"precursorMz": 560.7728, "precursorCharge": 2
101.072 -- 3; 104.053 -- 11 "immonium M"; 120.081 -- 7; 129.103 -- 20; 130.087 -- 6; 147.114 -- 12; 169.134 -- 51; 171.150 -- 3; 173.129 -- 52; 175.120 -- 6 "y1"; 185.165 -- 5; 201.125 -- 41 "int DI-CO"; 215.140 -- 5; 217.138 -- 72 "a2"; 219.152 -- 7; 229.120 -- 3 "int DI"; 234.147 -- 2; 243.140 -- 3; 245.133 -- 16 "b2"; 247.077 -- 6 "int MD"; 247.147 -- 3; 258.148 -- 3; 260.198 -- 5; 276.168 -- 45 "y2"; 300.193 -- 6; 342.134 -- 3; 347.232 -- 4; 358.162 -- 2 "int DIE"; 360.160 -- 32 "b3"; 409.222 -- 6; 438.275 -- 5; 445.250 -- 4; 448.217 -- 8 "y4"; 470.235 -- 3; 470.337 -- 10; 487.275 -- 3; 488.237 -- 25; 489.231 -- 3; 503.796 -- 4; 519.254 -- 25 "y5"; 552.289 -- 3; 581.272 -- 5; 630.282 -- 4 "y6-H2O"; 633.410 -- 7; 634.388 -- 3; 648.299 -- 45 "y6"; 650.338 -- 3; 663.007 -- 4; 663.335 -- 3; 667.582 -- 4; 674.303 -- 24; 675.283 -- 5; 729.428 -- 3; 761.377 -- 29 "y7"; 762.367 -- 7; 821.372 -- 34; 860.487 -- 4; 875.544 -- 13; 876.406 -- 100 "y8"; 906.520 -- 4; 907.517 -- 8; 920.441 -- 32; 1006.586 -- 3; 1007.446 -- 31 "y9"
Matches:
1) IMDIEAGDTR [high]
Modified residues: none | Molecular formula: C45H77N13O18S | Calculated mass: 1119.5230 Da | Explained intensity: 53% | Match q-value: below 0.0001 | Protein: Ferredoxin (DEACI_1551, A0A8S0W3F2) | Neutral mass: 1119.531 Da | Residues whose order the peaks leave open: G7-D8
Probably co-isolated: LMNKYPLIK (2+, m/z 560.34): y1 147.114, y2 260.198, y4 470.337, b4 487.275, b5 650.338, y7 875.544, y8 1006.586

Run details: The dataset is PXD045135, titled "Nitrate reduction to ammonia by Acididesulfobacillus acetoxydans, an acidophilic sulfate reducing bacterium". The material is from Acididesulfobacillus acetoxydans. Experimental condition: strain: DSM 29876; material: cells; medium: anoxic basal medium with glycerol and yeast extract; time: mid-exponential phase; treatment: nitrate as electron acceptor (20 mM nitrate). The enzyme used for digestion was trypsin. Instrument: Orbitrap Exploris 480 (fragmentation by HCD).